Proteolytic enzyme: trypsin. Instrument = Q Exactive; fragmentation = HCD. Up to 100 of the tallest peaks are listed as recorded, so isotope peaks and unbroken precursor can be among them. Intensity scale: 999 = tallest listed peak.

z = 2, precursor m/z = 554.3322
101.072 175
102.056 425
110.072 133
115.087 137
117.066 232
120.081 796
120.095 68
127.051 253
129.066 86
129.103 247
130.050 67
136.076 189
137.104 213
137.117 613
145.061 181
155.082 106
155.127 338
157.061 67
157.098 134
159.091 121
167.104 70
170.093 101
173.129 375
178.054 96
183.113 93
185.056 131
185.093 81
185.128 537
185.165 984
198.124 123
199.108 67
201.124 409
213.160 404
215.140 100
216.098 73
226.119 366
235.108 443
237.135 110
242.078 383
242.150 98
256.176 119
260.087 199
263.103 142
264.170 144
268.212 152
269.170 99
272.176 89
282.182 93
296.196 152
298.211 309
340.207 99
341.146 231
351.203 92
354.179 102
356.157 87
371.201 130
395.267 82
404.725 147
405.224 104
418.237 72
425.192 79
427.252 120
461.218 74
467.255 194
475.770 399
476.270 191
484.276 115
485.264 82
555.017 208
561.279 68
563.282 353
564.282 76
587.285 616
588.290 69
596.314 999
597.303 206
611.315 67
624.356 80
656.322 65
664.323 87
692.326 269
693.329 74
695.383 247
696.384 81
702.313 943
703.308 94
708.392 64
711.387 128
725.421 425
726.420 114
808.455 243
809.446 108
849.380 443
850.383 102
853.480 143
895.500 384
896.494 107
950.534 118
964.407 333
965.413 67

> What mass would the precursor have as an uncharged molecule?
The expression (m/z − 1.00728) × 2 evaluates to 1106.650 Da.

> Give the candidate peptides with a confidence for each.
IVTVVPQDTK[+8.0142]
Est. probability: 99%

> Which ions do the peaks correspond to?
101.072: immonium Q
137.117: y1-H2O
155.127: y1
185.165: a2
213.160: b2
256.176: y2
296.196: b3-H2O
354.179: y3-NH3
371.201: y3
395.267: b4-H2O
596.314: y5
695.383: y6
696.384: y6 13C
895.500: y8

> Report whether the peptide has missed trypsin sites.
It has none.

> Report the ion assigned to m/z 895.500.
m/z 895.500 corresponds to y8, i.e. the last 8 residues (TVVPQDTK), charge 1+.

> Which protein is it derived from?
Elongator complex protein 1 (ELP1, O95163, Homo sapiens), residues 697 to 706.